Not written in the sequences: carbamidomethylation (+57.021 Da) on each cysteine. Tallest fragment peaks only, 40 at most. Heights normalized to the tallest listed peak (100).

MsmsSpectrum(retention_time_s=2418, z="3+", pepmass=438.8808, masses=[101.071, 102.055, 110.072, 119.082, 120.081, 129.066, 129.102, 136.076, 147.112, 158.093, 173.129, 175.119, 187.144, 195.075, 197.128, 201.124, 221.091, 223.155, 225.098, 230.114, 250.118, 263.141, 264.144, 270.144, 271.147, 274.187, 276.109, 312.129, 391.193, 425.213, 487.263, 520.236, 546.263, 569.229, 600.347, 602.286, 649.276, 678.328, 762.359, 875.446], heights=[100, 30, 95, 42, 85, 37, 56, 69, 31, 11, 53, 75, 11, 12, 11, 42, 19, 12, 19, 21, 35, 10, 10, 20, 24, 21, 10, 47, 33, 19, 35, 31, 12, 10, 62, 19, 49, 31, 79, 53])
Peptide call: GASSHILEESER - confident
Mods: none; Backbone bonds with an ion: 7 of 11; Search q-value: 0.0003; Observed mass: 1313.621 Da
Fragment annotation:
a2 101.071
immonium E 102.055
immonium H 110.072
b2 129.066
y1-NH3 158.093
y1 175.119
int. SSH 312.129
y3 391.193
int. SSHI 425.213
y4 520.236
y5 649.276
y6 762.359
y7 875.446

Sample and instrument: The digest was prepared with trypsin. Acquired on Q Exactive Plus.